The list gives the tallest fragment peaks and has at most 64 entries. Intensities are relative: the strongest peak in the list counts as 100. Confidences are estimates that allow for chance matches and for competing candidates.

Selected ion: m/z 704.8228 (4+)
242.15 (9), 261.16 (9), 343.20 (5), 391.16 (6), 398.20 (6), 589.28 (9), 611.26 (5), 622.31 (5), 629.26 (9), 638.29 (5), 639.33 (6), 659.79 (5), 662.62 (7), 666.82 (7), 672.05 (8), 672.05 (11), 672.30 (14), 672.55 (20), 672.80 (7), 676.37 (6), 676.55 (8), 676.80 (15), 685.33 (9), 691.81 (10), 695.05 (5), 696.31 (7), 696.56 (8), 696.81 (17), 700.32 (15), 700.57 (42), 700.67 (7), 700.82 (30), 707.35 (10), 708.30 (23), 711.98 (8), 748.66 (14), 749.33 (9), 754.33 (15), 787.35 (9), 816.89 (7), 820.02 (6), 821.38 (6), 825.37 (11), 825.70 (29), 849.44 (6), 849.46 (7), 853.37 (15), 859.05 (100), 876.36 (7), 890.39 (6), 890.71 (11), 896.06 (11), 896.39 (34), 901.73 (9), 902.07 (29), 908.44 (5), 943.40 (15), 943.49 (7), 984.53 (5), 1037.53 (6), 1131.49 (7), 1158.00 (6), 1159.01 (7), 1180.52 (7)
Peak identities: 261.16 y2 +NK, 708.30 y6, 821.38 y7 +L, 943.40 y16++, 629.26 y16+++, 754.33 y19+++ +EFV, 1180.52 y20++ +V, 787.35 y20+++, 825.37 y21+++ +N, 859.05 y22+++ +T, 901.73 y23+++ +Q, 676.55 y23++++, 242.15 b2 +IQ, 343.20 b3 +T, 700.32 prec-H2O++++, 700.57 prec-NH3++++, 676.80 y23++++ iso1, 700.82 prec-NH3++++ iso1, 825.70 y21+++ iso1
Candidate peptides: {"IQTNVEFVHDGMQLMDHLMNSDNK": 0.90}
Modified residues: none
Monoisotopic mass: 2815.2728 Da
Error: -3.8 ppm
Share of listed intensity explained: 47%
Observed mass: 2815.262 Da
Stretches of unproven order: E6-V8, H9-H17, M19-D22, N23-K24

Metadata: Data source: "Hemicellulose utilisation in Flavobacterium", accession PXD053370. Organism(s): Flavobacterium sp. F52. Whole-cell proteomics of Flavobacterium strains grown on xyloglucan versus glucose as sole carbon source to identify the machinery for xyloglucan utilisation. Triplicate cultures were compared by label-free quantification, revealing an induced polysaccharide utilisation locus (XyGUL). Proteolysis was carried out with trypsin. Acquisition was done on Orbitrap Fusion.